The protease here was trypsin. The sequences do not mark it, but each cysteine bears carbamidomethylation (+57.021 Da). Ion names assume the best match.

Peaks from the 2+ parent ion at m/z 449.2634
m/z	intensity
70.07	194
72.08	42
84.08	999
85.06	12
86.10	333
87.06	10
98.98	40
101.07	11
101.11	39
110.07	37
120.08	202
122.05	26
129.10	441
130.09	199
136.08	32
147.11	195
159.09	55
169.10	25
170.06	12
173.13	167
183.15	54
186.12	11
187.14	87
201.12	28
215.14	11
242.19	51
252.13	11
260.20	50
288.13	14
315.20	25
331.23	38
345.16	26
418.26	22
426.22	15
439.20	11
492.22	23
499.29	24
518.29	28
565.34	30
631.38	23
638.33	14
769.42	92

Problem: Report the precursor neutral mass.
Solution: Take the m/z, subtract 1.00728, multiply what remains by 2, and you get 896.512 Da.

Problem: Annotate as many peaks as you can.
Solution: 84.08 is imm. K-NH3; 86.10 is imm. L/I; 101.11 is a1; 120.08 is imm. F; 129.10 is y1-H2O; 130.09 is y1-NH3; 147.11 is y1; 169.10 is b2-NH3; 186.12 is b2; 201.12 is y4-NH3^2; 242.19 is y2-H2O; 260.20 is y2; 331.23 is y3; 418.26 is y4; 439.20 is int. GFFS; 565.34 is y5; 638.33 is b6; 769.42 is y7

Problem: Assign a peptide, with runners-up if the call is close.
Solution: KGFFSALK
Confidence: very high, 99%

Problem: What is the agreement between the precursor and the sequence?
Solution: Calculated m/z 449.2633 implies an error of +0.3 ppm.